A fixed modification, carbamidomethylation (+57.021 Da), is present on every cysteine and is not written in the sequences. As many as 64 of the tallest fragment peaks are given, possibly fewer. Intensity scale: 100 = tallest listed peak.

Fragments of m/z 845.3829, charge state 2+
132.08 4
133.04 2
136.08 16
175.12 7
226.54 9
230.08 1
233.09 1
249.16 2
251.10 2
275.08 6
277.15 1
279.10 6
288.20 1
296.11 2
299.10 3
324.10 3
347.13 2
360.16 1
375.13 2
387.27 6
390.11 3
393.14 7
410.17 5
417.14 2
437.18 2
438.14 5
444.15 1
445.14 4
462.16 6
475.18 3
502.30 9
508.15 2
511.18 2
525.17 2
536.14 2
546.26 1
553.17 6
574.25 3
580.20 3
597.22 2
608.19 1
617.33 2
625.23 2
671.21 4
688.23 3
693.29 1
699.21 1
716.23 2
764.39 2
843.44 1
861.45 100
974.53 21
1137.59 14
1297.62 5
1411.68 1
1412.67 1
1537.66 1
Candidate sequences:
1. YDNCYIPFDDVIR, probability 99%
Mods: only the fixed ones; Precursor mass error: +0.5 ppm; Share of listed intensity explained: 81%; Bond coverage: 11 of 12; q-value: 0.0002; Observed mass: 1688.751 Da; Order not fixed by the main ion series: Y1-D2
Interpreted peaks: 133.04 -> C(cam) immonium | 136.08 -> Y immonium | 175.12 -> y1 | 230.08 -> int. DN | 249.16 -> int. YI-CO | 251.10 -> a2 | 275.08 -> int. NC | 277.15 -> int. YI | 279.10 -> b2 | 288.20 -> y2 | 296.11 -> int. CY-CO | 324.10 -> int. CY | 360.16 -> int. PFD | 375.13 -> b3-H2O | 387.27 -> y3 | 390.11 -> int. DNC | 393.14 -> b3 | 437.18 -> int. CYI | 438.14 -> int. NCY | 475.18 -> int. PFDD | 502.30 -> y4 | 525.17 -> a4 | 536.14 -> b4-NH3 | 553.17 -> b4 | 574.25 -> int. PFDDV | 617.33 -> y5 | 699.21 -> b5-NH3 | 716.23 -> b5 | 764.39 -> y6 | 843.44 -> y7-H2O | 861.45 -> y7 | 974.53 -> y8 | 1137.59 -> y9 | 1297.62 -> y10 | 1411.68 -> y11

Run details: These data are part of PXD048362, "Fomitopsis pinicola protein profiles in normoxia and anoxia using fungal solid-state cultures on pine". Organism: Fomitopsis pinicola. Proteins were cut into peptides with trypsin. Acquired on Orbitrap Exploris 480.